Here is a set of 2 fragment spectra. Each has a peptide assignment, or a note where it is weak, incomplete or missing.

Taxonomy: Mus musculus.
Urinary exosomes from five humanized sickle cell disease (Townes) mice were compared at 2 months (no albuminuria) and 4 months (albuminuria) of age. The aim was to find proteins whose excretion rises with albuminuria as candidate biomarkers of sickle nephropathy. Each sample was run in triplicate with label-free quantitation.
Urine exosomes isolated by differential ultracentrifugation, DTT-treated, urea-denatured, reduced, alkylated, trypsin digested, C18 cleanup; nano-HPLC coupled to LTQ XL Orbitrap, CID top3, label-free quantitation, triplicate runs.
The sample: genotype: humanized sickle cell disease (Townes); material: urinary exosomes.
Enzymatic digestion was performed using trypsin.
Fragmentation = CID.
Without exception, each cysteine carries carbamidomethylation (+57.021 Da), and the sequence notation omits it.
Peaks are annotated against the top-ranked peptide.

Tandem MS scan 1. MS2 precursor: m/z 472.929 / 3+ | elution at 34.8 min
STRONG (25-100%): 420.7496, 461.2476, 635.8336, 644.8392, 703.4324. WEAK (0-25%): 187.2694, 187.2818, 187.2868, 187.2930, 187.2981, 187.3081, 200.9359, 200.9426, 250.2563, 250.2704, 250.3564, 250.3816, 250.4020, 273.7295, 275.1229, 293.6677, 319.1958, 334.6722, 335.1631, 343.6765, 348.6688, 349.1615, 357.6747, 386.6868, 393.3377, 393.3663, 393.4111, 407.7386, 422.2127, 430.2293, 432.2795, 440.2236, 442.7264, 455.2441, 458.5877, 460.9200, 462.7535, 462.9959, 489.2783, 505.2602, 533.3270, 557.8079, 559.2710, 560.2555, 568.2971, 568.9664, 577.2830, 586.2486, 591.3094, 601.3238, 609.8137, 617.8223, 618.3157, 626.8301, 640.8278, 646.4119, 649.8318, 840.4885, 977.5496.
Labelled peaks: {"319.1958": "y3", "432.2795": "y4", "533.3270": "y5", "646.4119": "y6", "703.4324": "y7", "840.4885": "y8", "420.7496": "y8++", "977.5496": "y9", "489.2783": "y9++", "557.8079": "y10++", "601.3238": "y11++", "644.8392": "y12++", "430.2293": "y12+++", "440.2236": "b4", "577.2830": "b5", "357.6747": "b6++", "442.7264": "b8++", "635.8336": "b12++", "422.2127": "b4-H2O", "559.2710": "b5-H2O", "560.2555": "b5-NH3", "348.6688": "b6-H2O++", "349.1615": "b6-NH3++", "591.3094": "b11-H2O++", "626.8301": "b12-H2O++", "275.1229": "internal HH"}
Potential peptides:
- KSSHHHGLTITAK: very strong, 99%
Theoretical neutral mass: 1415.7633 Da
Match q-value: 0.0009
Protein match: Protein AMBP (Ambp, Q07456)

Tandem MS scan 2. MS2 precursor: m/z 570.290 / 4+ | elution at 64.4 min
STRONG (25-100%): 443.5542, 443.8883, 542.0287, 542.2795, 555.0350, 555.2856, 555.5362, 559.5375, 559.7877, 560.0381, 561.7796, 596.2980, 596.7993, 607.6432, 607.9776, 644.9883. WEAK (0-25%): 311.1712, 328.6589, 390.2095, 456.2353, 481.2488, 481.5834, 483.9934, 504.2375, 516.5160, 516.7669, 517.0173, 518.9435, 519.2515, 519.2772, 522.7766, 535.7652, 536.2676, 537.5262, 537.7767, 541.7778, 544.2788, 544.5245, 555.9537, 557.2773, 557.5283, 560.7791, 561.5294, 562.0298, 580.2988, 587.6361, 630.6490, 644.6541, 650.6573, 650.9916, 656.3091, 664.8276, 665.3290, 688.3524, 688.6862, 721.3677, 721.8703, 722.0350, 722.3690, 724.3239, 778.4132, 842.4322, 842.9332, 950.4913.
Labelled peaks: no ion series assigned
Potential peptides: no peptide assigned